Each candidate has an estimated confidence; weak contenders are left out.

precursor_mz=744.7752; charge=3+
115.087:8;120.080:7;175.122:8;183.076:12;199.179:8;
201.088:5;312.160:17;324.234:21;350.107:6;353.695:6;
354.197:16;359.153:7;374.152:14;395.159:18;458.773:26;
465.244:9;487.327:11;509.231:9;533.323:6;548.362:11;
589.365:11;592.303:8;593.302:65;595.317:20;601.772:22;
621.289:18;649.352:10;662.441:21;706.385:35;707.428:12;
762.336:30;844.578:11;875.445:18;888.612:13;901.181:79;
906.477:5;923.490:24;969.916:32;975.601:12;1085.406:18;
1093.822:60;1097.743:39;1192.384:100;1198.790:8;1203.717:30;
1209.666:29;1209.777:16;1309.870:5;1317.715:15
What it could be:
1. [+304.2071]-C[+57.0215]GAIAEQTPILLLFLLR	0.99
Formula: C97[13C]7H175N23[15N]2O26S
Monoisotopic mass: 2231.3036 Da
Bonds covered: 8 of 16
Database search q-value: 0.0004
Residues whose order the peaks leave open: G2-A3, A5-E6, P9-L13, F14-L16
What each peak is: 593.302 is b3 | 1097.743 is y9 | 706.385 is b4 | 548.362 is y4 | 465.244 is b1 | 1198.790 is y10 | 175.122 is y1 | 120.080 is imm F | 906.477 is b6

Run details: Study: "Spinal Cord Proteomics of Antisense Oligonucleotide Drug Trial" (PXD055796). Sample from Homo sapiens. The peptides come from proteins digested with trypsin. Precursors were fragmented using HCD; instrument: Orbitrap Astral.